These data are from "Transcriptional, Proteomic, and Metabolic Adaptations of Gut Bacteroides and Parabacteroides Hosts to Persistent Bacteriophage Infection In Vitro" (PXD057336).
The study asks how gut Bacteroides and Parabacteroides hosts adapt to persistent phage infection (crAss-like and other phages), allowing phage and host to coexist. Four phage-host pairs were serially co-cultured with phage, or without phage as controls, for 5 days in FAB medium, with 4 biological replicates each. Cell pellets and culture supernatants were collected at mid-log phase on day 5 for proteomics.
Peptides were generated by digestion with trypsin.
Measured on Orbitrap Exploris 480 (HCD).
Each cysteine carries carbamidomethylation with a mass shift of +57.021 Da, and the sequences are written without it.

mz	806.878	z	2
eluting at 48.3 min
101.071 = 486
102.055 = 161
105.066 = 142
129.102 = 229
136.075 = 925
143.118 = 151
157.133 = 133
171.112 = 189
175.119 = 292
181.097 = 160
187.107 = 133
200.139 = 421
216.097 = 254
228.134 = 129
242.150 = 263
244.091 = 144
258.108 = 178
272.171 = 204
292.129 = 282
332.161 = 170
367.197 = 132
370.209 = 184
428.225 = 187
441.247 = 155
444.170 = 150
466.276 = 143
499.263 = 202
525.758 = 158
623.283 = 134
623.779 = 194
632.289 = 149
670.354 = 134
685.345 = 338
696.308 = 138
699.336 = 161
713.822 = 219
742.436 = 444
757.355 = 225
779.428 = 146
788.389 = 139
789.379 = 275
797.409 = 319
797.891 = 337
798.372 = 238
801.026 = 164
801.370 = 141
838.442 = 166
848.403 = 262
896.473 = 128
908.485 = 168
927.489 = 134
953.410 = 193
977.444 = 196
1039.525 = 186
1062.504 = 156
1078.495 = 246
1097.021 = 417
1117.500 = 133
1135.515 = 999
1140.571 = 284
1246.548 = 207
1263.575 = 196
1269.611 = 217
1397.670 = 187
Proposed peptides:
1) VSYQGTEYWAGSHK (confidence 99%)
Molecular formula: C73H101N19O23
Explained intensity: 41%
Backbone bonds with an ion: 9 of 13
Order not shown by the fragments: V1-S2, G11-K14
Interpreted peaks:
101.07 → Q immonium
102.06 → E immonium
129.10 → y1-H2O+
136.08 → Y immonium
187.11 → b2+
216.10 → internal AGS
332.16 → b3-H2O+
428.23 → y4+
499.26 → y5+
623.28 → y11-H2O++
623.78 → y11-NH3++
632.29 → y11++
685.35 → y6+
713.82 → y12++
848.40 → y7+
977.44 → y8+
1078.50 → y9+
1117.50 → y10-H2O+
1135.52 → y10+
1246.55 → y11-NH3+
1263.58 → y11+